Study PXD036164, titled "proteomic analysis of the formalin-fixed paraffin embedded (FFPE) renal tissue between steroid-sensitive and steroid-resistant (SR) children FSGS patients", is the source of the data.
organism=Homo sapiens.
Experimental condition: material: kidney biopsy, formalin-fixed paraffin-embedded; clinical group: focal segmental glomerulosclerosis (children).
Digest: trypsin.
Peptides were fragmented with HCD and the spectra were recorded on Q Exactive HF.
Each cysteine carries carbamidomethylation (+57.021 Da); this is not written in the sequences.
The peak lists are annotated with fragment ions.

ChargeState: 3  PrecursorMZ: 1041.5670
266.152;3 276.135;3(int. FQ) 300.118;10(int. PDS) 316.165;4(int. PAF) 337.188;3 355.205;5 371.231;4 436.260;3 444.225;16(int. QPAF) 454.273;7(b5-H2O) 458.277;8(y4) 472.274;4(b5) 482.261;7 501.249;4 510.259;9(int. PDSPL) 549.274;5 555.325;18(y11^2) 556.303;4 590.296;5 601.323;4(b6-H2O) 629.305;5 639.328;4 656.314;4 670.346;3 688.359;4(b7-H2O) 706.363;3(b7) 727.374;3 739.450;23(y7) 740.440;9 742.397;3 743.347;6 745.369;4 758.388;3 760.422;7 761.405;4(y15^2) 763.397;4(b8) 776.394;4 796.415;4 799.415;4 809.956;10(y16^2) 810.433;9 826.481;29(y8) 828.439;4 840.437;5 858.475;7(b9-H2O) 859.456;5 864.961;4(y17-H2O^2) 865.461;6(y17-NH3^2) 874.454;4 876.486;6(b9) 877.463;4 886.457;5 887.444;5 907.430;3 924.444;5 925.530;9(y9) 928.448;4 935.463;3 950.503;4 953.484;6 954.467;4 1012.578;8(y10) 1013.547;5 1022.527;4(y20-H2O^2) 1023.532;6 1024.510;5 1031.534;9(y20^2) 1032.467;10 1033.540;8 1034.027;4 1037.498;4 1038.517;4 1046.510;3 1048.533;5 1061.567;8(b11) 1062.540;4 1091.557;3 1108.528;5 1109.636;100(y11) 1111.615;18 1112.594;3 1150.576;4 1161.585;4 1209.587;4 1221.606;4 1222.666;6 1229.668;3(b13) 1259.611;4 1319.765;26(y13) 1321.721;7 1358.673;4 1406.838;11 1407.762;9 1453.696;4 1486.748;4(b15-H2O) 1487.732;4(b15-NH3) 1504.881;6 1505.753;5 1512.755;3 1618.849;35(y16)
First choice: GLTTVFSGIGQPAFQPDSPLPSVSPALSPVR, firm
Elemental formula: C142H224N36O43; Mass error: +11.0 ppm